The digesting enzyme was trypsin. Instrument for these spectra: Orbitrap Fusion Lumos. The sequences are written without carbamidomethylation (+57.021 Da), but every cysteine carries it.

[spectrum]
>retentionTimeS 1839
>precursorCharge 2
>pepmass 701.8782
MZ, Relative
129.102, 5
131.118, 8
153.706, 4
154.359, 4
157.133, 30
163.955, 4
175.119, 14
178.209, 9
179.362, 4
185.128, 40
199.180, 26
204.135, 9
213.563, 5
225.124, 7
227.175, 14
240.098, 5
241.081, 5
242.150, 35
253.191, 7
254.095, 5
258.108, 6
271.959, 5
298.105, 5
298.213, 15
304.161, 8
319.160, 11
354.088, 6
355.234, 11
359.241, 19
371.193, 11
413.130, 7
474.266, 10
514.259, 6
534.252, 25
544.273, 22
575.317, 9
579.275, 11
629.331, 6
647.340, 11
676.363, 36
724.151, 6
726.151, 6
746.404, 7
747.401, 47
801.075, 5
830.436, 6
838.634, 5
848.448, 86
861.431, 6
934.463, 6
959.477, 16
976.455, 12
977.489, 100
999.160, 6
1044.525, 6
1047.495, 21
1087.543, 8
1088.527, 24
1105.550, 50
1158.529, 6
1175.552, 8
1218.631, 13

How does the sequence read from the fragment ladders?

For precursor m/z 701.8782 and charge 2+: neutral mass 1401.742 Da.

The y series goes from the C-terminus, and its starting value is water plus a proton (19.018):
y1 175.119: +156.101 = R
y3 359.241: +184.122 = a gap consistent with A + L/I
y4 474.266: +115.025 = D
y5 575.317: +101.051 = T
y6 676.363: +101.046 = T
y7 747.401: +71.038 = A
y8 848.448: +101.047 = T
y9 977.489: +129.041 = E
y10 1105.550: +128.061 = Q
y11 1218.631: +113.081 = L/I
MH+ - last y ion: 184.12 = a gap consistent with A + L/I

b ions in order from the N-terminus, measured from a proton (1.007):
b2 185.128: +184.121 = a gap consistent with A + L/I
b3 298.213: +113.085 = L/I
b ion 1044.525: +746.312 = a gap (residues unknown)
The gap from the last b ion to the whole peptide (MH+, less water) is 340.21, which corresponds to a gap (residues unknown)

Partial sequence: <gap 184.121>LQETATTD<gap 184.122>R. L = Leu or Ile.

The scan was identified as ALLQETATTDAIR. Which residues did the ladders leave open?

Gap 184.121 -> AL (184.121)
Gap 184.122 -> AI (184.121)
Peptide mass: 1401.746 Da (calculated).

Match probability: 0.99
Fragment matches:
- y1, 175.12
- y3, 359.24
- y4, 474.27
- y5, 575.32
- y6, 676.36
- y7, 747.40
- y8, 848.45
- y9, 977.49
- y10, 1105.55
- y11, 1218.63
- b2, 185.13
- b3, 298.21
- b10, 1044.53
- y8-H2O, 830.44
- y9-H2O, 959.48
- y10-H2O, 1087.54
- y10-NH3, 1088.53
- y10-H2O^2+, 544.27
- a2, 157.13
- int LL-CO, 199.18
- int LL, 227.18
- int QE-H2O, 240.10
- int LQ, 242.15
- int QE, 258.11
- int LLQ, 355.23
- int LQE, 371.19